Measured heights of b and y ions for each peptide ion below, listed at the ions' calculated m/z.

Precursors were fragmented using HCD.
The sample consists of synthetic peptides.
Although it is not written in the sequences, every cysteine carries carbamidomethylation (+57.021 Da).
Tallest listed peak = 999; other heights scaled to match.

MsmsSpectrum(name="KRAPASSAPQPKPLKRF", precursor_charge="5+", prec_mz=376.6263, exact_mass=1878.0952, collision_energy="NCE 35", mass=[262.669, 285.203, 295.860, 306.185, 322.187, 330.713, 332.186, 349.701, 356.240, 370.898, 385.219, 394.761, 433.746, 443.287, 450.282, 524.330, 555.843, 563.366, 591.361, 611.362, 634.877, 660.419, 698.394, 769.432, 788.514, 885.567], intensity=[30, 20, 40, 70, 60, 170, 140, 160, 20, 70, 340, 80, 20, 210, 110, 60, 80, 70, 30, 50, 20, 999, 30, 110, 50, 120], label=["b5++", "b2", "y7+++", "b6++", "y2", "y5++", "b10+++", "b7++", "b3", "y9+++", "b8++", "y6++", "b9++", "y7++", "y3", "b5", "y9++", "y4", "y10++", "b6", "y11++", "y5", "b7", "b8", "y6", "y7"])

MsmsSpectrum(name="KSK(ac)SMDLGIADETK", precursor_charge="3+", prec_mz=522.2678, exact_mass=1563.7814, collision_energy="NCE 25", mass=[147.113, 248.160, 282.137, 338.679, 360.173, 367.190, 377.203, 386.240, 416.715, 423.732, 445.226, 473.272, 492.230, 501.768, 563.267, 604.312, 676.351, 719.339, 733.373, 832.423, 846.457, 889.445, 961.484, 1002.529], intensity=[20, 60, 20, 110, 100, 50, 30, 30, 30, 60, 120, 50, 170, 30, 999, 60, 220, 689, 709, 150, 60, 619, 40, 30], label=["y1", "y2", "y5++", "y6++", "b6++", "y7++", "y3", "b3", "b7++", "y8++", "b8++", "b4", "y4", "b9++", "y5", "b5", "y6", "b6", "y7", "b7", "y8", "b8", "y9", "b9"])

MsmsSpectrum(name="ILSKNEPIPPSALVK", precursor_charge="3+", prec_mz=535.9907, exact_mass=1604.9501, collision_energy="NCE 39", mass=[147.113, 227.175, 246.181, 307.697, 314.207, 343.198, 356.224, 359.265, 391.724, 430.302, 442.302, 517.334, 556.345, 614.387, 624.353, 685.388, 711.440, 782.441, 895.525, 921.577], intensity=[120, 180, 60, 60, 20, 10, 330, 40, 40, 40, 20, 60, 40, 460, 20, 210, 999, 90, 40, 20], label=["y1", "b2", "y2", "y6++", "b3", "b6++", "y7++", "y3", "b7++", "y4", "b4", "y5", "b5", "y6", "b12++", "b6", "y7", "b7", "b8", "y9"])

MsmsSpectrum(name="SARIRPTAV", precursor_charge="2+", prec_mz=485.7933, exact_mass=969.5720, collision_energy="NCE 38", mass=[118.086, 159.076, 189.123, 290.171, 292.685, 315.178, 341.211, 387.224, 391.735, 406.759, 427.254, 428.262, 442.277, 543.325, 584.363, 656.409], intensity=[567, 522, 462, 75, 328, 432, 45, 328, 149, 119, 209, 149, 104, 492, 149, 999], label=["y1", "b2", "y2", "y3", "b5++", "b3", "b6++", "y4", "b7++", "y7++", "b8++", "b4", "y8++", "y5", "b5", "y6"])

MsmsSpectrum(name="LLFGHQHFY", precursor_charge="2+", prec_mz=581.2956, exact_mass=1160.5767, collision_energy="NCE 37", mass=[182.081, 227.175, 329.150, 366.167, 374.244, 394.677, 417.224, 466.208, 468.212, 490.759, 524.754, 568.324, 594.267, 696.383, 731.326, 788.347, 833.442, 935.416, 1048.500], intensity=[300, 859, 579, 230, 30, 210, 50, 999, 290, 30, 70, 100, 200, 220, 250, 509, 240, 699, 120], label=["y1", "b2", "y2", "y5++", "b3", "y6++", "b7++", "y3", "y7++", "b8++", "y8++", "b5", "y4", "b6", "y5", "y6", "b7", "y7", "y8"])

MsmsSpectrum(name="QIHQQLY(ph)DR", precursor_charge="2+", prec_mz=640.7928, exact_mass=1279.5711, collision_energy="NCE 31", mass=[175.119, 242.150, 290.146, 379.209, 496.223, 507.267, 520.221, 533.176, 576.763, 646.260, 774.318, 902.377, 991.440, 1039.436, 1106.467], intensity=[280, 20, 40, 210, 40, 60, 999, 170, 70, 250, 110, 110, 130, 400, 20], label=["y1", "b2", "y2", "b3", "b7++", "b4", "y7++", "y3", "y8++", "y4", "y5", "y6", "b7", "y7", "b8"])

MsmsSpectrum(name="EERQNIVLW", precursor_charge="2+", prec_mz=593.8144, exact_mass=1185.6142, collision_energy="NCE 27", mass=[205.097, 318.181, 329.151, 385.693, 415.194, 417.250, 435.227, 491.769, 657.295, 770.379, 869.448, 982.532], intensity=[539, 519, 30, 160, 10, 20, 110, 30, 80, 320, 999, 619], label=["y1", "y2", "b5++", "b6++", "b3", "y3", "b7++", "b8++", "b5", "b6", "b7", "b8"])

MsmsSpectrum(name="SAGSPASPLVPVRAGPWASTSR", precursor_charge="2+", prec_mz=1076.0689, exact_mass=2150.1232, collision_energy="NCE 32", mass=[175.119, 216.098, 262.151, 303.130, 400.183, 450.231, 471.220, 521.268, 558.252, 642.844, 692.378, 768.389, 797.447, 804.400, 840.963, 861.421, 867.457, 925.008, 932.458, 968.524, 997.034, 1032.553, 1219.679, 1284.681, 1347.738, 1977.019], intensity=[685, 228, 200, 285, 114, 200, 171, 114, 342, 257, 114, 228, 599, 171, 285, 200, 314, 999, 428, 171, 257, 143, 114, 171, 143, 171], label=["y1", "b3", "y2", "b4", "b5", "y4", "b6", "y5", "b7", "y12++", "y13++", "b9", "y15++", "y7", "y16++", "y8", "b10", "y18++", "y9", "y19++", "y20++", "y21++", "b13", "y12", "b15", "b21"])

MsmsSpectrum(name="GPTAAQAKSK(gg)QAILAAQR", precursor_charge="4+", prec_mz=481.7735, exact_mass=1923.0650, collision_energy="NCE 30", mass=[155.081, 175.119, 223.130, 256.129, 279.672, 303.178, 327.166, 336.214, 352.193, 374.215, 398.203, 418.558, 445.252, 456.253, 526.262, 533.309, 541.306, 556.988, 558.336, 591.815, 597.299, 600.346, 627.333, 664.394, 671.420, 683.875, 699.912, 742.457, 763.942, 799.460, 834.979, 870.516], intensity=[180, 70, 20, 90, 50, 60, 40, 20, 20, 300, 40, 10, 819, 10, 30, 20, 50, 10, 999, 20, 20, 20, 70, 40, 160, 30, 80, 100, 30, 90, 10, 20], label=["b2", "y1", "y4++", "b3", "y5++", "y2", "b4", "y6++", "b10+++", "y3", "b5", "b12+++", "y4", "b13+++", "b6", "y14+++", "b16+++", "y15+++", "y5", "b11++", "b7", "y10++", "b12++", "y11++", "y6", "b13++", "y12++", "y7", "y13++", "y14++", "y15++", "y8"])

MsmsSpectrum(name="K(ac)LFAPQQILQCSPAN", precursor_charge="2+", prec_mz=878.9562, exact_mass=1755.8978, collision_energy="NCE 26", mass=[204.098, 284.197, 301.151, 388.183, 431.265, 502.302, 541.324, 548.213, 676.272, 727.414, 789.356, 855.472, 968.556, 1081.641, 1209.699, 1255.610, 1456.762], intensity=[50, 150, 999, 340, 320, 230, 70, 150, 170, 50, 170, 160, 290, 240, 180, 250, 210], label=["y2", "b2", "y3", "y4", "b3", "b4", "b9++", "y5", "y6", "b6", "y7", "b7", "b8", "b9", "b10", "y11", "b12"])

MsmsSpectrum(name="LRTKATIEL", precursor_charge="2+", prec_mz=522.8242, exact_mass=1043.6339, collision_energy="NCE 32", mass=[132.102, 261.145, 270.192, 285.690, 336.214, 371.240, 374.229, 392.756, 457.277, 466.282, 499.335, 570.372, 671.420, 775.456, 784.504, 913.547, 931.557], intensity=[313, 255, 98, 20, 235, 59, 59, 333, 509, 431, 235, 450, 744, 20, 999, 431, 98], label=["y1", "y2", "b2", "b5++", "b6++", "b3", "y3", "b7++", "b8++", "y8++", "b4", "b5", "b6", "y7", "b7", "b8", "y8"])

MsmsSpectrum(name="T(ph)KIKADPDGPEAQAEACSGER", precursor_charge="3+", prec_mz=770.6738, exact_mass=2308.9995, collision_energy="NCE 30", mass=[175.119, 212.104, 361.183, 448.215, 608.246, 652.780, 679.283, 681.291, 716.329, 738.805, 787.331, 808.325, 879.362, 880.363, 944.411, 949.439, 1007.421, 1078.458], intensity=[100, 40, 40, 180, 290, 140, 509, 110, 30, 30, 160, 699, 999, 330, 50, 30, 490, 230], label=["y1", "b3++", "y3", "y4", "y5", "y12++", "y6", "y13++", "b13++", "y14++", "y15++", "y7", "y8", "y17++", "y18++", "b8", "y9", "y10"])

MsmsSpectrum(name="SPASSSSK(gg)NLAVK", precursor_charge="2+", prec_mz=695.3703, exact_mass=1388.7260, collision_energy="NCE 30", mass=[147.113, 185.092, 246.181, 256.129, 317.218, 343.161, 430.193, 430.302, 480.777, 517.225, 524.293, 544.345, 567.809, 572.783, 603.328, 622.318, 651.854, 786.483, 873.515, 960.547, 1047.579, 1073.522, 1134.611, 1144.559, 1205.648, 1243.628], intensity=[390, 659, 320, 689, 240, 360, 130, 140, 70, 50, 50, 190, 220, 100, 230, 70, 999, 140, 390, 549, 879, 110, 909, 180, 500, 170], label=["y1", "b2", "y2", "b3", "y3", "b4", "b5", "y4", "y8++", "b6", "y9++", "y5", "y10++", "b11++", "y11++", "b12++", "y12++", "y6", "y7", "y8", "y9", "b10", "y10", "b11", "y11", "b12"])

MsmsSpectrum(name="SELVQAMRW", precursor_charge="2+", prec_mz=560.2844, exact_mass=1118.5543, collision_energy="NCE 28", mass=[205.097, 217.082, 330.166, 346.171, 361.198, 395.705, 429.234, 452.247, 458.239, 492.239, 516.768, 557.293, 563.276, 628.330, 691.334, 790.403, 903.487, 915.472, 1032.530], intensity=[120, 769, 649, 40, 100, 30, 120, 40, 30, 140, 40, 20, 410, 40, 999, 519, 340, 70, 999], label=["y1", "b2", "b3", "y5++", "y2", "y6++", "b4", "y7++", "b8++", "y3", "y8++", "b5", "y4", "b6", "y5", "y6", "y7", "b8", "y8"])